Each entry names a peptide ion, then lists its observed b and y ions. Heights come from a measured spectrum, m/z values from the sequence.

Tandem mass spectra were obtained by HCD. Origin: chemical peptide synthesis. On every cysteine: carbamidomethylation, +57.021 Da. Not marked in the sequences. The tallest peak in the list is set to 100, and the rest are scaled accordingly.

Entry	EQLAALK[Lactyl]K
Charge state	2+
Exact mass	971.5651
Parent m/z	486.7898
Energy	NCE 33
147.113/25 y1
258.108/33 b2
301.697/1 y5 2+
347.229/93 y2
358.239/1 y6 2+
371.193/5 b3
442.230/1 b4
460.313/48 y3
513.267/1 b5
531.350/85 y4
602.387/100 y5
715.471/66 y6

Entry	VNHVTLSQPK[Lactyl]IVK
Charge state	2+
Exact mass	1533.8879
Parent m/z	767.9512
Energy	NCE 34
147.113/13 y1
214.119/2 b2
246.181/12 y2
351.178/100 b3
359.265/8 y3
450.246/23 b4
551.294/8 b5
559.381/3 y4
588.822/2 b10 2+
656.434/58 y5
661.396/14 y11 2+
664.378/8 b6
718.417/2 y12 2+
751.410/3 b7
784.493/4 y6
871.525/27 y7
879.468/10 b8
976.521/3 b9
984.609/18 y8
1085.656/91 y9
1184.725/33 y10
1289.721/1 b11
1321.784/4 y11
1388.790/1 b12

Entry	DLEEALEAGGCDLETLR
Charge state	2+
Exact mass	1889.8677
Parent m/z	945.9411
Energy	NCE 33
175.119/18 y1
229.118/27 b2
288.203/5 y2
358.161/22 b3
389.251/16 y3
482.232/1 y8 2+
487.203/20 b4
518.293/10 y4
558.241/24 b5
631.377/29 y5
671.325/8 b6
746.404/7 y6
800.367/3 b7
906.435/8 y7
963.456/29 y8
1020.478/100 y9
1091.515/95 y10
1220.558/75 y11
1333.642/42 y12
1404.679/24 y13
1533.721/7 y14
1662.764/2 y15

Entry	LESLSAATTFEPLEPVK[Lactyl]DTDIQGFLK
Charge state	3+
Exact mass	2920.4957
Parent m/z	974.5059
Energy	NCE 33
147.113/12 y1
243.134/23 b2
260.197/13 y2
330.166/11 b3
407.265/6 y3
443.250/2 b4
464.287/25 y4
530.282/2 b5
592.345/16 y5
601.319/3 b6
618.827/6 y10 2+
668.361/3 y11 2+
672.356/6 b7
705.429/21 y6
716.888/57 y12 2+
781.409/2 y13 2+
820.456/13 y7
874.452/2 b9
886.477/11 y15 2+
921.504/28 y8
1021.520/2 b10
1036.531/63 y9
1150.563/8 b11
1236.647/64 y10
1335.715/12 y11
1432.768/100 y12
1489.742/2 b14
1561.811/9 y13
1674.895/2 y14
1771.948/9 y15

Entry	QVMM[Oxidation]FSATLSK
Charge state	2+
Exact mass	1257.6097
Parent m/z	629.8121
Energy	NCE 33
147.113/32 y1
228.134/100 b2
234.145/18 y2
347.229/7 y3
359.175/2 b3
448.277/6 y4
450.728/2 y8 2+
516.249/3 y9 2+
519.314/6 y5
606.346/14 y6
753.414/26 y7
900.450/9 y8
1031.490/11 y9
1112.511/1 b10
1130.558/2 y10

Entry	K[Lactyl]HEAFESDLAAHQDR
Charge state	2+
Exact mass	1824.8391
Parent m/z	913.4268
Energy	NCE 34
175.119/17 y1
290.146/3 y2
338.182/100 b2
418.204/10 y3
467.225/29 b3
538.262/12 b4
555.263/11 y4
626.300/11 y5
685.330/9 b5
697.338/10 y6
810.422/19 y7
813.369/26 y14 2+
814.373/3 b6
901.405/3 b7
925.449/9 y8
1012.481/23 y9
1016.432/7 b8
1129.516/4 b9
1141.523/22 y10
1200.553/5 b10
1271.590/4 b11
1288.592/26 y11
1359.629/41 y12
1488.671/48 y13

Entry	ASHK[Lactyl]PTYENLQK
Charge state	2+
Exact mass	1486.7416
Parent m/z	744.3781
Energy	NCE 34
147.113/19 y1
275.171/10 y2
296.135/44 b3
388.255/5 y3
496.251/45 b4
502.298/13 y4
550.754/6 b9 2+
631.341/7 y5
665.344/11 y10 2+
794.404/5 y6
895.452/9 y7
986.458/8 b8
992.505/100 y8
1100.501/10 b9
1192.621/21 y9
1213.585/11 b10

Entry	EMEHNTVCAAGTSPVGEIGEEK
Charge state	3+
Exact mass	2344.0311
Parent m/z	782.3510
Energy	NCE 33
147.113/12 y1
276.155/10 y2
288.155/10 y5 2+
462.219/25 y4
479.248/20 y9 2+
501.194/5 b8 2+
522.764/3 y10 2+
536.713/14 b9 2+
575.304/20 y5
641.235/7 b5
704.346/5 y6
742.282/17 b6
761.368/54 y7
841.351/19 b7
860.436/15 y8
957.489/100 y9
1001.382/13 b8
1044.521/21 y10
1072.419/16 b9
1143.456/14 b10
1145.568/9 y11
1200.477/8 b11
1202.590/24 y12
1273.627/4 y13

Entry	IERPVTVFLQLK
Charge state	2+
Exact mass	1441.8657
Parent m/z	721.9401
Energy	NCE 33
147.113/54 y1
243.134/5 b2
260.197/46 y2
374.242/3 y6 2+
388.255/17 y3
398.240/14 b7 2+
399.235/20 b3
471.774/29 b8 2+
501.340/12 y4
528.316/13 b9 2+
592.345/7 b10 2+
595.356/3 b5
600.877/14 y10 2+
648.408/8 y5
696.404/13 b6
795.472/62 b7
848.524/3 y7
942.541/97 b8
1044.645/17 y9
1055.625/88 b9
1183.683/100 b10
1200.746/3 y10
1296.767/25 b11

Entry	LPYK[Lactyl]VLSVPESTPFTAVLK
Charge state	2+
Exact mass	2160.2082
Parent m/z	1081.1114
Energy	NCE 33
147.113/6 y1
211.144/16 b2
260.197/10 y2
359.265/6 y3
374.207/11 b3
430.302/8 y4
531.350/11 y5
574.324/54 b4
643.356/4 b11 2+
673.392/59 b5
742.406/10 b13 2+
775.471/44 y7
786.476/13 b6
873.508/5 b7
876.519/4 y8
963.551/9 y9
972.576/9 b8
1092.594/3 y10
1189.646/100 y11
1198.672/1 b10
1288.715/13 y12
1375.747/25 y13
1386.751/2 b12
1488.831/22 y14
1587.899/9 y15
1788.015/2 y16
1951.079/2 y17